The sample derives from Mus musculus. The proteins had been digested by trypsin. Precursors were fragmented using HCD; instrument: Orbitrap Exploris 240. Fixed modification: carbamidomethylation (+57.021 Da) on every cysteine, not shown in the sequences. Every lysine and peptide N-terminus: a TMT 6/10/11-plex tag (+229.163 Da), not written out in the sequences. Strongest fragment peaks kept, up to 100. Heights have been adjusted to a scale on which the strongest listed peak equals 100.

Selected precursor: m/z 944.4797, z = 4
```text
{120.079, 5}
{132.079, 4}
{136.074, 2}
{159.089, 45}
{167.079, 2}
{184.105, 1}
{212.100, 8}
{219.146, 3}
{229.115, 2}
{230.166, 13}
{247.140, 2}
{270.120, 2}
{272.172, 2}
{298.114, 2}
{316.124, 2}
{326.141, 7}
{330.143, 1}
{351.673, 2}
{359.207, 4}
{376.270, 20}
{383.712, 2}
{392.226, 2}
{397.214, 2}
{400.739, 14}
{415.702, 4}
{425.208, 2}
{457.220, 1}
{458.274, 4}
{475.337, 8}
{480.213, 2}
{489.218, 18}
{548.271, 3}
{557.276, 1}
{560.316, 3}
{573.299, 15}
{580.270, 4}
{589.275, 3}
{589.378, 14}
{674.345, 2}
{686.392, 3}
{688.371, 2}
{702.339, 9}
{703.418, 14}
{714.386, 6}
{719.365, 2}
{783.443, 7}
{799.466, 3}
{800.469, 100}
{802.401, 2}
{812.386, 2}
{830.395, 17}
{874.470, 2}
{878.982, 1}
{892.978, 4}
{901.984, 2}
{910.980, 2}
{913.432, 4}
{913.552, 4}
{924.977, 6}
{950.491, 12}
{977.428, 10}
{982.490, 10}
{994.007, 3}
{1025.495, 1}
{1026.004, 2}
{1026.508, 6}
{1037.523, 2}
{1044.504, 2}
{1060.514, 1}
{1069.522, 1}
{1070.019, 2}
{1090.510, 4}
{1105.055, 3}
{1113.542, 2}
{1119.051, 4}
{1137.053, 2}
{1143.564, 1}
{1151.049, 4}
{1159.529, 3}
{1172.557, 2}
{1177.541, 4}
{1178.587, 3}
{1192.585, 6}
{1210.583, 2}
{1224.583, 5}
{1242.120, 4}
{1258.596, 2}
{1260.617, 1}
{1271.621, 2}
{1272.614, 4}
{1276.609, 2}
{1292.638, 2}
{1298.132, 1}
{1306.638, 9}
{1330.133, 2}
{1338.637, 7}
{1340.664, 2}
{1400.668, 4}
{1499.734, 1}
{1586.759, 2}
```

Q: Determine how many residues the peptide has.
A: 26 amino acid residues.

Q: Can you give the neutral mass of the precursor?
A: First m/z − 1.00728, then × 4: 3773.890 Da.

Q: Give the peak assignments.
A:
  800.47 y5
  159.09 immonium W
  376.27 y1
  830.40 b5
  573.30 b3
  400.74 y5^2
  703.42 y4
  589.38 y3
  230.17 whole tag
  982.49 b13^2
  977.43 b6
  702.34 b4
  475.34 y2
  212.10 int. PN
  1338.64 b19^2
  326.14 int. PNN
  783.44 y5-17
  1026.51 b7-64
  924.98 b12^2
  1224.58 b17^2
  120.08 immonium F
  1090.51 b7
  1151.05 b16^2
  913.55 y6
  458.27 b2
  359.21 b1
  913.43 b6-64
  1177.54 b8
  686.39 y4-17
  1159.53 b8-18
  560.32 int. SKN(deam)
  219.15 int. FV-28
  1070.02 b15^2 isotope
  425.21 int. PNNV
  688.37 int. QSKN(deam)
  392.23 y5-17^2
  1113.54 b8-64
  136.07 immonium Y
  802.40 a5
  1276.61 b9
  1026.00 b14^2
  397.21 int. WIP
  247.14 int. FV
  229.12 int. VE
  674.35 a4
  1340.66 b10-64
  298.11 int. EW-18
  1330.13 b19-17^2
  316.12 int. EW
  812.39 b5-18
  1258.60 b9-18
  1060.51 b15-18^2
  1069.52 b15^2
  184.11 int. PN-28

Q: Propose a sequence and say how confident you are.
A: EVDEQM(ox)LSVQSKN(deam)SSYFVEWIPNNVK
Conf.: highly likely, 95%